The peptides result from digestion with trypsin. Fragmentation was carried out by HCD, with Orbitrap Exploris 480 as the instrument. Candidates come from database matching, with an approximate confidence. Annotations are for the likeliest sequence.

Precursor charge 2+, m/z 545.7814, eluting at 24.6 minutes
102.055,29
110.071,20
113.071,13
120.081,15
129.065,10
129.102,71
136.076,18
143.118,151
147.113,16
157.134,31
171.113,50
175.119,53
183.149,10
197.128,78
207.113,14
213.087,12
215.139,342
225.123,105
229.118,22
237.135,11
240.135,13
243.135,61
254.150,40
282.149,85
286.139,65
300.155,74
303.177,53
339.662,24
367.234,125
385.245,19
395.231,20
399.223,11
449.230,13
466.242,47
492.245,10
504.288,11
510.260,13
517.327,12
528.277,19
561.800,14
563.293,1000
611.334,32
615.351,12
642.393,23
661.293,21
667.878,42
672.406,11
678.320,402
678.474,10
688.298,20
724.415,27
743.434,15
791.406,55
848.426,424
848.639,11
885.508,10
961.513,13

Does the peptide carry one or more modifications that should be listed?
No, none.

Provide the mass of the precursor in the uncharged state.
M = (m/z − 1.00728) × 2 = 1089.548 Da.

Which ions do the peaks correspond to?
175.119 [y1 +R], 303.177 [y3 +GA], 466.242 [y4 +Y], 563.293 [y5 +P], 282.149 [y5++], 678.320 [y6 +D], 339.662 [y6++], 791.406 [y7 +I], 848.426 [y8 +G], 961.513 [y9 +L], 243.135 [b2 +EL], 300.155 [b3 +G], 661.293 [y6-NH3], 225.123 [b2-H2O], 395.231 [b4-H2O], 510.260 [b5-H2O], 102.055 [a1], 215.139 [a2], 129.065 [internal-GA], 143.118 [internal-LG-CO], 171.113 [internal-LG], 213.087 [internal-DP], 229.118 [internal-ID], 286.139 [internal-GID], 399.223 [internal-LGID], 136.076 [imm Y]

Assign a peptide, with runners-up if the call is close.
ELGIDPYGAR
Estimated confidence: confident

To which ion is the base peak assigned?
The signal at m/z 563.293 is annotated y5: the last 5 residues (PYGAR), charge 1+.